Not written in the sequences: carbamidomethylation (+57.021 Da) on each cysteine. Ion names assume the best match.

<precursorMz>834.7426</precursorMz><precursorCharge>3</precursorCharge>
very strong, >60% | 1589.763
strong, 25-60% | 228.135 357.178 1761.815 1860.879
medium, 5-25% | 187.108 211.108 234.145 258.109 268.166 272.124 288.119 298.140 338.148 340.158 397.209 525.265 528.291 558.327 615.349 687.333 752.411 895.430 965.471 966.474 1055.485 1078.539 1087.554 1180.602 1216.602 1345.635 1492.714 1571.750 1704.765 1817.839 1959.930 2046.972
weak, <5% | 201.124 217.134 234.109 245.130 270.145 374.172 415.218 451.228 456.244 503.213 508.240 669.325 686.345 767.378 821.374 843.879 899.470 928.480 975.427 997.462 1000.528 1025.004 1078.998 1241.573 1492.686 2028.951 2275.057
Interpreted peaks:
mz,ion
1589.763,y14
357.178,b3
1761.815,y16
228.135,b2
1860.879,y17
1704.765,y15
615.349,y6
2046.972,y19
211.108,b2-NH3
1216.602,y11
752.411,y7
1087.554,y10
1345.635,y12
258.109,internal QE
525.265,b5-H2O
1959.930,y18
234.145,y2
1571.750,y14-H2O
187.108,internal VS
272.124,internal VGD
558.327,y5
1492.714,y13
2028.951,y19-H2O
374.172,internal PFE
456.244,b4
2275.057,y21
843.879,y15-H2O^2
217.134,internal PF-CO
1000.528,y9
503.213,internal PFEE
899.470,y8
245.130,internal PF
415.218,internal EVSV
Top candidate: VQEVSVVGDPFEESTFHGPQVSK (0.99)
Calculated monoisotopic mass: 2501.2074 Da
Precursor mass error: -0.6 ppm
Matched intensity: 69%
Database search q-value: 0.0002
Protein's organism: Sordaria macrospora
Measured neutral mass: 2501.206 Da

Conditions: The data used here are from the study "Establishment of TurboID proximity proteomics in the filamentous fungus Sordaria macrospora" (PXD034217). The biological source of the sample is Sordaria macrospora. Experimental condition: material: mycelium; medium: Sordaria Westergaard's medium with 50 nM biotin and 40 mg/L arginine; time: 4 days growth; treatment: biotin boost 10 µM, 30 min; extract: biotin affinity purification (Strep-Tactin). Peptides were generated by digestion with trypsin. Analysis was carried out on Q Exactive HF. Fragment peaks have been charge-reduced to 1+ wherever their charge could be determined.